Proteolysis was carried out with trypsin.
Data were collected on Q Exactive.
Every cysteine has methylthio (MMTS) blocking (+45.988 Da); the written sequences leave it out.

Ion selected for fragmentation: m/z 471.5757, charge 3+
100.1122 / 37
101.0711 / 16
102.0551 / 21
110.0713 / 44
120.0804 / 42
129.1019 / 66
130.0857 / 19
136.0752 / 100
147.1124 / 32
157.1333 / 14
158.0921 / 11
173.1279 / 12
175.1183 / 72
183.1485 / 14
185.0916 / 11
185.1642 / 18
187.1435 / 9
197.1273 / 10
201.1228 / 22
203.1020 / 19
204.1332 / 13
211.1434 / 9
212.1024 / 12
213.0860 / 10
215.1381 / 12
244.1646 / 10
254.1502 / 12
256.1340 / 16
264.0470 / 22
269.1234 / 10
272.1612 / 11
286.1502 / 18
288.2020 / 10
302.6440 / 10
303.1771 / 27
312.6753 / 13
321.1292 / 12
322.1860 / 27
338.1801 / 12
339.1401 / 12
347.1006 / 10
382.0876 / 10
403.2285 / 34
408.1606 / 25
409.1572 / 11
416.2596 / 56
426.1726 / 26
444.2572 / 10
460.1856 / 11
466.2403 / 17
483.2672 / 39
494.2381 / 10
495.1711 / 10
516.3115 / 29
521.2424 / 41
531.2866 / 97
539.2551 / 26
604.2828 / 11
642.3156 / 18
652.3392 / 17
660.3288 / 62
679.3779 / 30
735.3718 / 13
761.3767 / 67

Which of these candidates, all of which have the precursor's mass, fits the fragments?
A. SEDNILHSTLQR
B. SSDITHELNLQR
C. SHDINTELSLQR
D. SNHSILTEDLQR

Final answer: D, SNHSILTEDLQR.

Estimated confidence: 99%
Fragment matches: {"imm Q": 101.0711, "imm E": 102.0551, "imm H": 110.0713, "y1-NH3": 158.0921, "int(SI-CO)": 173.1279, "y1": 175.1183, "int(LT-CO)": 187.1435, "int(LT-H2O)": 197.1273, "int(SI)": 201.1228, "int(LT)": 215.1381, "y2-NH3": 286.1502, "y2": 303.1771, "b3-H2O": 321.1292, "int(HSI)": 338.1801, "b3": 339.1401, "b4-H2O": 408.1606, "y3": 416.2596, "b4": 426.1726, "b5-H2O": 521.2424, "y4": 531.2866, "b5": 539.2551, "y5-H2O": 642.3156, "b6": 652.3392, "y5": 660.3288, "b7-H2O": 735.3718, "y6": 761.3767}